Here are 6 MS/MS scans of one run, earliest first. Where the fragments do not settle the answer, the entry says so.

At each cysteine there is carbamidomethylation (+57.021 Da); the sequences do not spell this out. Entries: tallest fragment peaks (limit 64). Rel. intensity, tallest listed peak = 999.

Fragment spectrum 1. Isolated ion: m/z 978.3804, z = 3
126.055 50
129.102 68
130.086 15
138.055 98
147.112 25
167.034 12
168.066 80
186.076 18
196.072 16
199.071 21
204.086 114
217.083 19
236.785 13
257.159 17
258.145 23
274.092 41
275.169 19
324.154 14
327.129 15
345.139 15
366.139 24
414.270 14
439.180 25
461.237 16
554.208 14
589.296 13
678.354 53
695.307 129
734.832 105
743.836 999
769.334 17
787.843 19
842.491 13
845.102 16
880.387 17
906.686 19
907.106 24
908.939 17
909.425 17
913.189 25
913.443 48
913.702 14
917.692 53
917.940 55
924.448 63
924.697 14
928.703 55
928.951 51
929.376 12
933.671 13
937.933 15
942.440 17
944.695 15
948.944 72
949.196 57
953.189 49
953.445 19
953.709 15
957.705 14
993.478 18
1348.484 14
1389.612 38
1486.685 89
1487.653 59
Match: GSSEQAES[Phospho]DNM[Oxidation]DVPPEDDSKEGAGEQK picked at isotope +1
Certainty: 20%
Competing matches: GSS[Phospho]EQAESDNM[Oxidation]DVPPEDDSKEGAGEQK picked at isotope +1, probability 20%; GS[Phospho]SEQAESDNM[Oxidation]DVPPEDDSKEGAGEQK picked at isotope +1, probability 15%; something else, probability 45%
The fragments leave the site open.
Peak labels (top candidate):
m/z 129.10: y1-H2O
m/z 130.09: y1-NH3
m/z 147.11: y1
m/z 199.07: internal SE-H2O
m/z 217.08: internal SE
m/z 257.16: y2-H2O
m/z 258.15: y2-NH3
m/z 275.17: y2
m/z 324.15: internal PPE
m/z 327.13: internal SEQ-H2O
m/z 345.14: internal SEQ
m/z 439.18: internal PPED
m/z 461.24: y4
m/z 554.21: internal PPEDD
m/z 589.30: y6
m/z 695.31: y13²⁺
m/z 734.83: y14-H2O²⁺
m/z 743.84: y14²⁺
m/z 1348.48: b13-H3PO4
m/z 1389.61: y13
m/z 1486.69: y14

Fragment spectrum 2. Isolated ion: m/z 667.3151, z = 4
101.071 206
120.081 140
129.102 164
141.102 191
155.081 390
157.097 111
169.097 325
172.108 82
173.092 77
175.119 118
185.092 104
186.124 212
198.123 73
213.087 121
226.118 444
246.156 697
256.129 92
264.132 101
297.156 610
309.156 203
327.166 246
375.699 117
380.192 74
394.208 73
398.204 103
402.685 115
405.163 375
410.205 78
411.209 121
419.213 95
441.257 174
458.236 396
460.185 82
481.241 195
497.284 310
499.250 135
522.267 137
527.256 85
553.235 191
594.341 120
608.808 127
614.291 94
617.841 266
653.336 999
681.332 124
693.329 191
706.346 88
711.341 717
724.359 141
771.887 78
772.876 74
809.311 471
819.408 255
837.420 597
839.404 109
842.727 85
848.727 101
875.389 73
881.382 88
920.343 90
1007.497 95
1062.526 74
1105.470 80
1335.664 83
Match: VRGGAPDPSPGATATPGAPAQPSS[Phospho]PDAR picked at isotope +1
Certainty: 98%
Calculated monoisotopic mass: 2664.2293 Da | Backbone bonds with an ion: 11 of 27 | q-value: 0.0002 | Residues whose order the peaks leave open: V1-A5, P6-D7, P10-A12, T13-T15, P16-A18, P19-Q21, P22-S24, P25-D26
Peak labels:
m/z 101.07: Q immonium
m/z 120.08: b2-NH3²⁺
m/z 141.10: internal AP-CO
m/z 155.08: internal PG
m/z 157.10: internal PS-CO
m/z 169.10: internal AP
m/z 173.09: internal AT
m/z 175.12: y1
m/z 185.09: internal PS
m/z 198.12: internal QP-CO
m/z 213.09: internal PD
m/z 226.12: internal QP
m/z 246.16: y2
m/z 256.13: internal TPG
m/z 264.13: y5-H3PO4²⁺
m/z 297.16: internal PAQ
m/z 327.17: b7²⁺
m/z 375.70: b8²⁺
m/z 394.21: internal PAQP
m/z 398.20: internal PGATA
m/z 405.16: y7²⁺
m/z 410.21: b9-H2O²⁺
m/z 419.21: b9²⁺
m/z 441.26: b5
m/z 458.24: y4
m/z 460.19: y8-H2O²⁺
m/z 481.24: internal PAQPS
m/z 499.25: internal PGATAT
m/z 522.27: internal PGAPAQ
m/z 527.26: y5-H3PO4
m/z 553.24: y10²⁺
m/z 608.81: b14-H2O²⁺
m/z 614.29: y6-H3PO4
m/z 653.34: b7
m/z 711.34: y7-H3PO4
m/z 771.89: b18-H2O²⁺
m/z 809.31: y7
m/z 819.41: b9-H2O
m/z 837.42: b9
m/z 839.40: y8-H3PO4
m/z 920.34: y8-NH3
m/z 1007.50: y10-H3PO4
m/z 1062.53: b12
m/z 1105.47: y10
m/z 1335.66: b15

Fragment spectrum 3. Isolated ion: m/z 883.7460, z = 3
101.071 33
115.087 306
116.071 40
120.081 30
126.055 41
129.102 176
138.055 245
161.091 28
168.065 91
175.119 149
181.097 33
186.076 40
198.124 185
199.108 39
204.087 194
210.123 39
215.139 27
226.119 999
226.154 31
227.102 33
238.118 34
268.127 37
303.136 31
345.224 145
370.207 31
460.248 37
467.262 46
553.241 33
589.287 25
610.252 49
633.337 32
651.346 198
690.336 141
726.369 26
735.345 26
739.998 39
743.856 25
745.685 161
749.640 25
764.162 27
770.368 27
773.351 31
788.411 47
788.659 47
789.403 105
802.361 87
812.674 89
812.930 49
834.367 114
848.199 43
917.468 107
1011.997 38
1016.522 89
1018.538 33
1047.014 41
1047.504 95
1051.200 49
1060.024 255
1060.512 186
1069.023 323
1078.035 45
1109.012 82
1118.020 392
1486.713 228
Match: STPQPPSGKTT[Phospho]PNSGDVQVTEDAVR picked at isotope +1
Certainty: 75%
Competing matches: STPQPPS[Phospho]GKTTPNSGDVQVTEDAVR picked at isotope +1, probability 10%; something else, probability 15%
The fragments leave the site open.
Peak labels (top candidate):
m/z 101.07: Q immonium
m/z 161.09: a2
m/z 175.12: y1
m/z 268.13: b3-H2O
m/z 345.22: y3
m/z 370.21: internal PSGK
m/z 460.25: y4
m/z 467.26: internal PPSGK
m/z 589.29: y5
m/z 690.34: y6
m/z 735.35: b8-NH3
m/z 743.86: y14²⁺
m/z 789.40: y7
m/z 834.37: y15²⁺
m/z 917.47: y8
m/z 1016.52: y9
m/z 1069.02: y21-H3PO4²⁺
m/z 1109.01: y21-H2O²⁺
m/z 1118.02: y21²⁺
m/z 1486.71: y14

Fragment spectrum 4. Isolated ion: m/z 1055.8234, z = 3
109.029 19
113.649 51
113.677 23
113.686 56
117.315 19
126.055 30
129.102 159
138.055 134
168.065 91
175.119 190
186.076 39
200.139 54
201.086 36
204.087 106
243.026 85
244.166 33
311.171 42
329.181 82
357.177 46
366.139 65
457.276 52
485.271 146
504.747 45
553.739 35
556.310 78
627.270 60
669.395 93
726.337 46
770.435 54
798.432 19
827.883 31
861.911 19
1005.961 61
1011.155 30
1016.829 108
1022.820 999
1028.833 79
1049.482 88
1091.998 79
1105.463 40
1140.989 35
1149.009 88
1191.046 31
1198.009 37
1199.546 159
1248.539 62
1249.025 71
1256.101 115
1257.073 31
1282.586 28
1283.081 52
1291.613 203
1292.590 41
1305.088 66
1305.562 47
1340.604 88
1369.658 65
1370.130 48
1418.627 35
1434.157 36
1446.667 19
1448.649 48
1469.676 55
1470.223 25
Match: KAEGVALTNATGAVESTSQAGDRGS[Phospho]VSSYDR picked at isotope +1
Certainty: 90%
Calculated monoisotopic mass: 3163.4419 Da | Backbone bonds with an ion: 12 of 30 | Residues whose order the peaks leave open: K1-A2, G4-V5, T11-D22, R23-S25, S27-D30
Peak labels:
m/z 175.12: y1
m/z 200.14: b2
m/z 201.09: internal AE
m/z 311.17: b3-H2O
m/z 329.18: b3
m/z 357.18: internal AEGV
m/z 457.28: a5
m/z 485.27: b5
m/z 504.75: y9-H3PO4²⁺
m/z 553.74: y9²⁺
m/z 556.31: b6
m/z 627.27: y5
m/z 669.40: b7
m/z 726.34: y6
m/z 770.44: b8
m/z 827.88: y16-H3PO4²⁺
m/z 1005.96: y20-H3PO4²⁺
m/z 1022.82: prec-H3PO4³⁺
m/z 1049.48: prec-H2O³⁺
m/z 1092.00: y22-H3PO4²⁺
m/z 1105.46: y21²⁺
m/z 1140.99: y22²⁺
m/z 1149.01: y23-H3PO4²⁺
m/z 1198.01: y23²⁺
m/z 1199.55: y24-H3PO4²⁺
m/z 1248.54: y24²⁺
m/z 1256.10: y25-H3PO4²⁺
m/z 1291.61: y26-H3PO4²⁺
m/z 1305.09: y25²⁺
m/z 1340.60: y26²⁺
m/z 1369.66: y28-H3PO4²⁺
m/z 1418.63: y28²⁺
m/z 1434.16: y29-H3PO4²⁺
m/z 1446.67: b30-H3PO4²⁺
m/z 1469.68: y30-H3PO4²⁺

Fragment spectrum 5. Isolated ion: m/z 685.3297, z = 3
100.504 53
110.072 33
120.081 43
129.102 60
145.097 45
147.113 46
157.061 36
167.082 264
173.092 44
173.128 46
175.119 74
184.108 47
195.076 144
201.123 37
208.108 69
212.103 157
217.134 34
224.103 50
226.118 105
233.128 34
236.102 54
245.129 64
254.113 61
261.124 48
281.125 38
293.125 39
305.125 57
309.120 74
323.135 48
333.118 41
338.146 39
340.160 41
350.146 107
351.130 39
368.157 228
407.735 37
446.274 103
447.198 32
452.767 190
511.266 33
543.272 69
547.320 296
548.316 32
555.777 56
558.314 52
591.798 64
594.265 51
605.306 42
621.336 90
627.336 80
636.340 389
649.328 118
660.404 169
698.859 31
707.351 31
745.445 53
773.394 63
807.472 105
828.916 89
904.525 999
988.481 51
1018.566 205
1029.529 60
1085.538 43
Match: no reliable match

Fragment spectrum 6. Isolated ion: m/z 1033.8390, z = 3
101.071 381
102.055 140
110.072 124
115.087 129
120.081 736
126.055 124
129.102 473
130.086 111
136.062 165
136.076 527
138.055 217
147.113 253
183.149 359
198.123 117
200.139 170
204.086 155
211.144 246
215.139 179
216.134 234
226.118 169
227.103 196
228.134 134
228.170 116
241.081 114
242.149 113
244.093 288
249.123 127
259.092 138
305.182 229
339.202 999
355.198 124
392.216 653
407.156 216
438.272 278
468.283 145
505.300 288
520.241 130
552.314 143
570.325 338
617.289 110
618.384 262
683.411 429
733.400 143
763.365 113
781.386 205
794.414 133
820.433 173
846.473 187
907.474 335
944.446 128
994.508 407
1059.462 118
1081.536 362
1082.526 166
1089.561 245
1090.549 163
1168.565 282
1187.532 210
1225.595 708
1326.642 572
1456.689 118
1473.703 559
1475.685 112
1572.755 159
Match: SKSAT[Phospho]LLYDQPLQVFTGSSSSSDLISGTK picked at isotope +2
Certainty: 50%
Competing matches: SKS[Phospho]ATLLYDQPLQVFTGSSSSSDLISGTK picked at isotope +2, probability 45%
The fragments leave the site open.
Peak labels (top candidate):
m/z 101.07: Q immonium
m/z 120.08: F immonium
m/z 129.10: y1-H2O
m/z 130.09: y1-NH3
m/z 136.08: Y immonium
m/z 147.11: y1
m/z 183.15: internal PL-CO
m/z 198.12: b2-H2O
m/z 200.14: internal QV-CO
m/z 211.14: internal PL
m/z 216.13: b2
m/z 226.12: internal QP
m/z 228.13: internal QV
m/z 242.15: internal LQ
m/z 244.09: internal DQ
m/z 249.12: internal FT
m/z 305.18: y3
m/z 339.20: internal QPL
m/z 392.22: y4
m/z 407.16: internal YDQ
m/z 438.27: internal PLQV
m/z 505.30: y5
m/z 520.24: internal LYDQ
m/z 570.33: b6-H3PO4
m/z 618.38: y6
m/z 683.41: b7-H3PO4
m/z 733.40: y7
m/z 763.37: b13²⁺
m/z 781.39: b7
m/z 820.43: y8
m/z 846.47: b8-H3PO4
m/z 907.47: y9
m/z 944.45: b8
m/z 994.51: y10
m/z 1059.46: b9
m/z 1081.54: y11
m/z 1089.56: b10-H3PO4
m/z 1090.55: b21-H3PO4²⁺
m/z 1168.57: y12
m/z 1187.53: b10
m/z 1225.60: y13
m/z 1326.64: y14
m/z 1456.69: y15-NH3
m/z 1473.70: y15
m/z 1572.76: y16

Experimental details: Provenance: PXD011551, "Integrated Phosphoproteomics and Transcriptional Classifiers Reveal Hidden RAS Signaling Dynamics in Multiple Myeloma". The analysed material came from Homo sapiens. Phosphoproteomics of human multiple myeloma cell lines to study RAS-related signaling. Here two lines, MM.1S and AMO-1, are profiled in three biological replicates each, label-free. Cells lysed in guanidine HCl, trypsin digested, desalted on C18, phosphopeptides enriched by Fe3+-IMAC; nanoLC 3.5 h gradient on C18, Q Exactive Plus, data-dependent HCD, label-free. Sample details: health: multiple myeloma; strain: AMO-1; extract: phosphopeptide enrichment (Fe3+-IMAC). The peptides come from proteins digested with trypsin. The instrument in this experiment was Q Exactive Plus; ions were fragmented by HCD.